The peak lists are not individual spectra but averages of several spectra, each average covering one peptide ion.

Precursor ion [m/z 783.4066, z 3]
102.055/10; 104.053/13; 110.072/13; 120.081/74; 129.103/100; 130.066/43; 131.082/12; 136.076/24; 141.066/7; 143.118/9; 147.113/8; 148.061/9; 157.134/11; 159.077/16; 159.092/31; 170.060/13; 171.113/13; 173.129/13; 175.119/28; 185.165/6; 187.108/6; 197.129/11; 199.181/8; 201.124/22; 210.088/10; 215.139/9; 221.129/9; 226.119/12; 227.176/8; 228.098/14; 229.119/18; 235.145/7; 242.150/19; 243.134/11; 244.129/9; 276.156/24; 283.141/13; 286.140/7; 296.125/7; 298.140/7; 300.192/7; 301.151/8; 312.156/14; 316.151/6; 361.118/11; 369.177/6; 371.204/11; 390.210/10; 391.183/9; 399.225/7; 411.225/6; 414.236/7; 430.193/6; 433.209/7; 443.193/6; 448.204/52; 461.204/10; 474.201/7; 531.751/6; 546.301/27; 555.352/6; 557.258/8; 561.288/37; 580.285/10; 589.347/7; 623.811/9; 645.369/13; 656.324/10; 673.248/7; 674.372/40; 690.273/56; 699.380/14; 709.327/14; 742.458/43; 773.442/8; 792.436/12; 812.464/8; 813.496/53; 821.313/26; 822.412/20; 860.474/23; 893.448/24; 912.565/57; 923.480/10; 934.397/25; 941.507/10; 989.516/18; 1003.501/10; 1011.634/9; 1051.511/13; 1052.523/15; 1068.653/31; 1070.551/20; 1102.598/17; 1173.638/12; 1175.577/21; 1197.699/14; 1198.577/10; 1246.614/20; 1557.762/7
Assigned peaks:
m/z 102.055: E immonium
m/z 104.053: M immonium
m/z 120.081: F immonium
m/z 148.061: y1+
m/z 276.156: y2+
m/z 286.140: a3+
m/z 296.125: b3-H2O+
m/z 298.140: int(ESV-H2O)
m/z 300.192: int(SVL)
m/z 301.151: int(GDK)
m/z 316.151: int(ESV)
m/z 361.118: int(NDM)
m/z 391.183: y3+
m/z 399.225: int(LLGD)
m/z 414.236: int(LGDK)
m/z 430.193: y4-H2O+
m/z 433.209: a4+
m/z 443.193: b4-H2O+
m/z 448.204: y4+
m/z 461.204: b4+
m/z 474.201: int(NDMI)
m/z 531.751: b9++
m/z 561.288: y5+
m/z 623.811: b11++
m/z 673.248: b6-NH3+
m/z 674.372: y6+
m/z 690.273: b6+
m/z 773.442: y7+
m/z 821.313: b7+
m/z 860.474: y8+
m/z 934.397: b8+
m/z 989.516: y9+
m/z 1102.598: y10+
m/z 1173.638: y11+
m/z 1175.577: b10+
m/z 1246.614: b11+
m/z 1557.762: b14-H2O+
Rank 1: Q[-17.0265]TTFNDMIKIALESVLLGDKE
ID confidence: near certain, 99%
Mods: cyclisation to pyroglutamate on Q1
Formula: C104H170N24O35S
Calculated monoisotopic mass: 2347.1981 Da
Share of listed intensity explained: 37%
Source protein: Purine nucleoside phosphorylase DeoD-type (deoD, P0ABP8)
Taxon: Escherichia coli

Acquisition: The sample analysed here came from Escherichia coli. Fragmentation: HCD.